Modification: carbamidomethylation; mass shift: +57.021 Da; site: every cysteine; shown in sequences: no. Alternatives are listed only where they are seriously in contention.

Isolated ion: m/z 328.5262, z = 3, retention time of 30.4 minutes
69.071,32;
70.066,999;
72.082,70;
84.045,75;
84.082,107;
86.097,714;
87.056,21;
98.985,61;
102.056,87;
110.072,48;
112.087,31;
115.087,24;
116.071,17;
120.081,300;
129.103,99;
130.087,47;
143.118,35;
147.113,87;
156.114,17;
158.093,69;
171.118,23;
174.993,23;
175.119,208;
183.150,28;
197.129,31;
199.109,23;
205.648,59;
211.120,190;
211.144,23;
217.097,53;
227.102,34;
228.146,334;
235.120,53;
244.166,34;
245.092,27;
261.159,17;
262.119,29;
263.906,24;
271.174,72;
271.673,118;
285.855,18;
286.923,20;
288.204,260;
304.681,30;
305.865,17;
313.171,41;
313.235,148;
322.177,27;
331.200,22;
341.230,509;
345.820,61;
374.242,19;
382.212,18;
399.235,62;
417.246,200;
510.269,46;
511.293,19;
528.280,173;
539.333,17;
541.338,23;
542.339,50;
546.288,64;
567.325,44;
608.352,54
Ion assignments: 70.066 is immonium P, 84.045 is immonium E-H2O, 86.097 is immonium L/I, 102.056 is immonium E, 112.087 is immonium R-NH3, 158.093 is y1-NH3, 171.118 is b3 2+, 175.119 is y1, 183.150 is internal-LP-CO, 199.109 is internal-PE-CO, 211.120 is b2-NH3, 211.144 is internal-LP, 227.102 is internal-PE, 228.146 is b2, 271.174 is y2-NH3, 288.204 is y2, 313.171 is y5-H2O 2+, 313.235 is a3, 322.177 is y5 2+, 341.230 is b3, 399.235 is y3-H2O, 417.246 is y3, 528.280 is y4-H2O, 539.333 is a5, 546.288 is y4, 567.325 is b5
Match: ARLPEELR (near certain)
Mods: none
Chemical formula: C42H74N14O13
Calculated monoisotopic mass: 982.5560 Da
Error: +0.8 ppm
Share of listed intensity explained: 71%
Bond coverage: 6 of 7
Protein's organism: Homo sapiens
Observed mass: 982.557 Da

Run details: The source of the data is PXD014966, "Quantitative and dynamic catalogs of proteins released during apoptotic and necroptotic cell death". Species: Homo sapiens. Conditions of this sample: time: 1 h; method: label-free. The proteins were cleaved with trypsin. Precursor fragmentation: HCD.